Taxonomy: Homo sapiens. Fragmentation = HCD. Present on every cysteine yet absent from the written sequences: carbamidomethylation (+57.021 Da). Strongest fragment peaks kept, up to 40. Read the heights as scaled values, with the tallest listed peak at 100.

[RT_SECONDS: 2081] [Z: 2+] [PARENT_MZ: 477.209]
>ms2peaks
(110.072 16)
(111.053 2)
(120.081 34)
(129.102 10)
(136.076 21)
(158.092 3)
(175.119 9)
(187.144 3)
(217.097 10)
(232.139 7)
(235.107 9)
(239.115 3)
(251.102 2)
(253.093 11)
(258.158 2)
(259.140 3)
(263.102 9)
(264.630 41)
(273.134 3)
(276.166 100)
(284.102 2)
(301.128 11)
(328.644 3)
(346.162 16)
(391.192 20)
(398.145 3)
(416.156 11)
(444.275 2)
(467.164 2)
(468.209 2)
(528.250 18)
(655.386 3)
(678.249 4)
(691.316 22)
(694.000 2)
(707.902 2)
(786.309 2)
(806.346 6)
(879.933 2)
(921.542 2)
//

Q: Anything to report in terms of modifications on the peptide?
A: Yes, it carries deamidation on N2.

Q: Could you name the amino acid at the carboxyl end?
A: The residue is arginine (R).

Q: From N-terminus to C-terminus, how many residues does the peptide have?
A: The peptide is 7 residues long.

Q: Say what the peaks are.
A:
  276.166 y2
  264.630 y4++
  120.081 F immonium
  691.316 y5
  136.076 Y immonium
  391.192 y3
  528.250 y4
  346.162 y5++
  110.072 H immonium
  253.093 internal HD
  301.128 internal YH
  416.156 internal N[Deamidated]YH
  175.119 y1
  235.107 a2
  263.102 b2
  806.346 y6
  678.249 b5
  158.092 y1-NH3
  273.134 internal YH-CO
  259.140 y2-NH3
  468.209 precursor-H2O++
  258.158 y2-H2O

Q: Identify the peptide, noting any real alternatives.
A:
#1 FN[Deamidated]YHDTR, probability 99%

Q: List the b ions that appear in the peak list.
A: b2 and b5.

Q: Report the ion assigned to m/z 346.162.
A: The signal at m/z 346.162 is annotated y5++: the last 5 residues (YHDTR), charge 2+.

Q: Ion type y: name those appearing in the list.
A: y1, y2, y3, y4, y5 and y6.

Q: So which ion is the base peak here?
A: m/z 276.166 is y2: the last 2 residues (TR), charge 1+.